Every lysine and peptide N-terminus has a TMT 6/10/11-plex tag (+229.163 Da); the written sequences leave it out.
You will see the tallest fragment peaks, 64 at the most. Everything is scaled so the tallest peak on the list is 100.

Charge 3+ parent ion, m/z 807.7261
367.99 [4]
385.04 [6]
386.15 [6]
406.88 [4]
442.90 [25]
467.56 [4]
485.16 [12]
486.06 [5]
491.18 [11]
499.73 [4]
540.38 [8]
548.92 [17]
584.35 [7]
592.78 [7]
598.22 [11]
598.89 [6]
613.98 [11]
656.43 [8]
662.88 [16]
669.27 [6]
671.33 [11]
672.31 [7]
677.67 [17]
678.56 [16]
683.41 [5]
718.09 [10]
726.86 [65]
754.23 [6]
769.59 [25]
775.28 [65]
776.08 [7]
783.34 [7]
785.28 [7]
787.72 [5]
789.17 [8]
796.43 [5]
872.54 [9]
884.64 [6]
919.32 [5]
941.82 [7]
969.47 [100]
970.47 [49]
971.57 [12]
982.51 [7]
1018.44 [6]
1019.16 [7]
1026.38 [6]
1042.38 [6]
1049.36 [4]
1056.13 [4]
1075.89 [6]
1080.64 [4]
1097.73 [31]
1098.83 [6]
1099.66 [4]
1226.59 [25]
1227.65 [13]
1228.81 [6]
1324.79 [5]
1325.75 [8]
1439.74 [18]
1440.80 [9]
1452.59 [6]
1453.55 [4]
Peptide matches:
1. RS(+79.97)NSLDNVEQPSNWVNPR: 0.50
2. RSNS(+79.97)LDNVEQPSNWVNPR: 0.45
The doubt is over which residue is modified.
Observed mass: 2420.156 Da
Peaks accounted for for the leading candidate: y8 = 969.47 | b10(2+) = 726.86 | precursor-98(3+) = 775.28 | y8 isotope = 970.47 | y9 or b8-98 = 1097.73 | y10 = 1226.59 | b6-98(2+) = 442.90 | y12 = 1439.74 | b10-98(2+) = 677.67 | b7(2+) = 548.92 | b9(2+) = 662.88 | y10 isotope = 1227.65 | y4 or y8(2+) = 485.16 | b8(2+) = 598.22 | y10(2+) or b9-98(2+) = 613.98 | y5 = 671.33 | b10-18(2+) = 718.09 | y12 isotope = 1440.80 | y7 = 872.54 | y9-18(2+) = 540.38 | y11 = 1325.75 | b4-98 = 656.43 | b6 = 982.51 | y6 = 785.28 | b4 = 754.23 | b16-98(2+) = 1026.38 | b10 = 1452.59 | b7-98(2+) = 499.73 | b10 isotope = 1453.55

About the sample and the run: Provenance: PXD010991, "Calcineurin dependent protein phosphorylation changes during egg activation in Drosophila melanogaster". This sample is of Drosophila melanogaster origin. The study examines how the calcium-activated phosphatase calcineurin regulates protein phosphorylation and abundance during egg stimulation in Drosophila. Mature oocytes and activated unfertilized eggs from control females and from females with germline calcineurin perturbation (CanB2 knockdown or constitutively active CnA) were compared by TMT10plex-labelled global proteomics and TiO2-enriched phosphoproteomics. Experimental condition: material: mature oocytes and activated unfertilized eggs (mixed in TMT set); extract: global proteome (high-pH reversed-phase fractions combined); mixed conditions: control and calcineurin-perturbed germline, oocyte and activated egg. Protease for the digest: trypsin. Recorded on Orbitrap Fusion. MS2 resolution: low (0.5 m/z tolerance).